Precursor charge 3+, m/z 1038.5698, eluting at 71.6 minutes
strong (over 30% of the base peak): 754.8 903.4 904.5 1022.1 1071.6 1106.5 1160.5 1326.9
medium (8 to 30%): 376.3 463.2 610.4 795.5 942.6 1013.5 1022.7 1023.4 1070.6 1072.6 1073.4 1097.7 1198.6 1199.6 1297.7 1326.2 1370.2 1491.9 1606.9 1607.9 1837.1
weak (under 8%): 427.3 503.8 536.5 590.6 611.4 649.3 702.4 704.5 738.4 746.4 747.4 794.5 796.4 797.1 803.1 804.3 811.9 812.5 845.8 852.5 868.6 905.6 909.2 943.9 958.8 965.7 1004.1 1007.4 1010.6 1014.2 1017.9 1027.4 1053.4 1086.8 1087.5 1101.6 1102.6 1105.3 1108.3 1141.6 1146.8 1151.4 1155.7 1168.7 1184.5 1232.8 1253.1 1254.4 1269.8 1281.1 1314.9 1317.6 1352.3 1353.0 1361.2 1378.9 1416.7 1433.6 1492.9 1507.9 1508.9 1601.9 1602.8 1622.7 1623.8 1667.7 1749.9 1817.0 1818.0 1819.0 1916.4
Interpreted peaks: 376.3 y1; 463.2 y2; 610.4 y3; 738.4 y4; 795.5 y5; 942.6 y6; 1070.6 y7; 1198.6 y8; 1297.7 y9; 1507.9 y11; 754.8 y11²⁺; 811.9 y12²⁺; 868.6 y13²⁺; 1022.1 y16²⁺; 1106.5 y18²⁺; 1155.7 y19²⁺; 747.4 b5; 903.4 b7; 1071.6 b9; 1168.7 b10; 1491.9 b13; 746.4 b13²⁺; 1606.9 b14; 852.5 b15²⁺; 1817.0 b16; 909.2 b16²⁺; 1022.7 b18²⁺; 1086.8 b19²⁺; 1160.5 b20²⁺; 1326.2 b23²⁺; 1370.2 b24²⁺; 611.4 y3 M+1; 796.4 y5 M+1; 904.5 b7 M+1; 1072.6 b9 M+1; 1492.9 b13 M+1; 1508.9 y11 M+1; 1607.9 b14 M+1; 1818.0 b16 M+1
Leading candidate: [TMT6plex]-TTAEDGVPAPPLLDPIVQQFGQFSK[TMT6plex]
Probability: 0.99
PTMs: a TMT 6/10/11-plex tag on the N-terminus and a TMT 6/10/11-plex tag on K25 | Calculated monoisotopic mass: 3112.6850 Da | Share of listed intensity explained: 69% | Bonds covered: 18 of 24 | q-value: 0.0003 | From protein: Death-inducer obliterator 1 (DIDO1, Q9BTC0) | Position in protein: 1348-1372 | Residues the ladder does not order: T1-D5, P8-A9, P11-L12

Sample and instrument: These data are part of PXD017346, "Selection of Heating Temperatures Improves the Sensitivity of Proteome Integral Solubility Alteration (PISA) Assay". The sample under study is from Homo sapiens. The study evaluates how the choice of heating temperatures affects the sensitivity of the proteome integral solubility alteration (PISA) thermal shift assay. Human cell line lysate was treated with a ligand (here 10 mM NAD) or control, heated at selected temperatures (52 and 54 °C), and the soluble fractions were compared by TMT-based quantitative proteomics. The sample: material: cell line lysate. Peptides were generated by digestion with trypsin. The measurements used Orbitrap Fusion as the mass spectrometer and CID for fragmentation. Fragment tolerance: 0.5 m/z.